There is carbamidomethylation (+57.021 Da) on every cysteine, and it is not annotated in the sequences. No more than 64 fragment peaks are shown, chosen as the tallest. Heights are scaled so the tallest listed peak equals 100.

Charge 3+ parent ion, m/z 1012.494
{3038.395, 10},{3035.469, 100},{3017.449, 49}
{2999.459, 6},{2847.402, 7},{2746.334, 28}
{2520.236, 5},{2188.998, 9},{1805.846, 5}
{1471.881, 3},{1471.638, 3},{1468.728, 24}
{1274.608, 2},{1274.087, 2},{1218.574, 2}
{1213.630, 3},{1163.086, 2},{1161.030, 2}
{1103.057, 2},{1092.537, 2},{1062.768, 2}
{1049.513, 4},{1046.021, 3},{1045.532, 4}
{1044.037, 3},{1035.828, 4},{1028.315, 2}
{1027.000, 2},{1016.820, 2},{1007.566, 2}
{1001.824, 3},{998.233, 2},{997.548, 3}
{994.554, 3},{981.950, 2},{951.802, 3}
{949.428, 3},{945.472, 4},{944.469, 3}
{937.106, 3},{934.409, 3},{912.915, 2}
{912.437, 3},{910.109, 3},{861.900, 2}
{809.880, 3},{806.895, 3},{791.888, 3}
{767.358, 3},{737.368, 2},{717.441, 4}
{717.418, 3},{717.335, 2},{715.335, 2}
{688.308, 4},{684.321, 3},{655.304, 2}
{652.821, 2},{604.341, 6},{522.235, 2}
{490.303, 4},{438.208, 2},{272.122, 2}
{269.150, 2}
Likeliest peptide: TSTPEATFNPNFKNWATTYM[Oxidation]INPFVK
Match probability: 85%
Other candidates: TSTPEATFNPNFKNW[Oxidation]ATTYMINPFVK 5%
Chemical formula: C140H203N33O41S
Matched intensity: 50%
Backbone bonds with an ion: 8 of 25
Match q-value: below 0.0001
Organism: Flavobacterium johnsoniae
Neutral mass: 3034.460 Da
Marked peaks, taking the likeliest candidate: 3035.469 -> precursor, 2746.334 -> y23, 1468.728 -> y12-H2O, 2847.402 -> y24, 604.341 -> y5, 2520.236 -> y21, 490.303 -> y4, 717.441 -> y6, 688.308 -> b7, 949.428 -> b9, 1044.037 -> y17 2+, 791.888 -> y13-H2O 2+, 272.122 -> b3-H2O, 1092.537 -> y18-NH3 2+

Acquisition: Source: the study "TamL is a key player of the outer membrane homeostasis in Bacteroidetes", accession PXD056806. The sample was prepared from Flavobacterium johnsoniae. Conditions of this sample: medium: CYE medium. Proteins were cut into peptides with trypsin. The instrument used was timsTOF Pro.